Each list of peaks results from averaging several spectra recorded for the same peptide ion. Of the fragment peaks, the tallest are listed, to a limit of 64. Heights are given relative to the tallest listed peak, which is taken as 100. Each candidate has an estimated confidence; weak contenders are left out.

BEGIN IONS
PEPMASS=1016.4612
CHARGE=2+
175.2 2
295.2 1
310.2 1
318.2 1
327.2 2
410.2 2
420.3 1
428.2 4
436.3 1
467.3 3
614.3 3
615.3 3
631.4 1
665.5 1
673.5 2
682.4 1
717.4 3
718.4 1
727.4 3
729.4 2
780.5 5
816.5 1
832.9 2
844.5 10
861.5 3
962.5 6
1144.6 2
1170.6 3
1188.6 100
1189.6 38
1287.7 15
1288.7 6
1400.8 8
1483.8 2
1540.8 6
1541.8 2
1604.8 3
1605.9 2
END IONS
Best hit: DPNTGM[Oxidation]LVPETSTMFYGR, confident
PTMs: oxidation on M6
Formula: C87H134N22O30S2
Backbone bonds with an ion: 9 of 17
Stretches of unproven order: D1-N3, G5-M6, P9-E10, S12-T13, M14-G17
Assigned peaks: y1 at 175.2, y5 at 673.5, y7 at 861.5, y8 at 962.5, y10 at 1188.6, y11 at 1287.7, y12 at 1400.8, y14 at 1604.8, b3 at 327.2, b4 at 428.2, b8 at 844.5, y10-H2O at 1170.6, b3-NH3 at 310.2, b4-H2O at 410.2, b5-H2O at 467.3, b6-H2O at 614.3, b7-H2O at 727.4, a7 at 717.4, a8 at 816.5, y10 13C at 1189.6, y11 13C at 1288.7, y14 13C at 1605.9

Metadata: This one is from Zea mays. Fragmentation type: HCD. Expect fragment mass errors of up to 0.5 m/z.